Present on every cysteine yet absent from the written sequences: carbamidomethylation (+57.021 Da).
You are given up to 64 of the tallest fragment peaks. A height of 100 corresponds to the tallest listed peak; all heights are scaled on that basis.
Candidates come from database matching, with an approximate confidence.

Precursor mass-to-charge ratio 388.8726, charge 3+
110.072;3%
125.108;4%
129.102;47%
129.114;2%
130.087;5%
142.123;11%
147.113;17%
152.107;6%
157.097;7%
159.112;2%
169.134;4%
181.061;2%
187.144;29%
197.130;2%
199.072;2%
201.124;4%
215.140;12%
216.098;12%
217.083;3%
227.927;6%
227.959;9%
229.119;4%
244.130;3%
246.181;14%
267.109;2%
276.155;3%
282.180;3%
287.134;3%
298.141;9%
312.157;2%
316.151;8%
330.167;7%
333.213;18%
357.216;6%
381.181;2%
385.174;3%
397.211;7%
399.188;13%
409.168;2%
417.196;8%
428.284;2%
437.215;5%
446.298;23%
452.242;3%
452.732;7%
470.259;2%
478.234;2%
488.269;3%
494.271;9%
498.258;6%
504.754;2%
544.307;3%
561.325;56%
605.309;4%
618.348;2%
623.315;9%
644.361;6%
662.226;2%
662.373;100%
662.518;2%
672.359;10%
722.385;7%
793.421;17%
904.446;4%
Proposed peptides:
- GVSQAVEHIN[Ammonia-loss]K: 75%
Ion assignments: 110.07 H immonium, 129.10 a(2), 130.09 y(1)-NH3, 147.11 y(1), 157.10 b(2), 244.13 b(3), 287.13 int SQA, 312.16 y(5) 2+, 357.22 y(3), 397.21 y(7) 2+, 437.22 int AVEH, 452.24 b(9)-H2O 2+, 452.73 b(9)-NH3 2+, 494.27 y(4), 504.75 y(9) 2+, 605.31 y(5)-H2O, 623.32 y(5), 722.39 y(6), 793.42 y(7), 904.45 b(9)-NH3

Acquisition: The study's record names Mus musculus and Heterocephalus glaber. Proteolytic enzyme: trypsin. Setup: Orbitrap Exploris 480, HCD.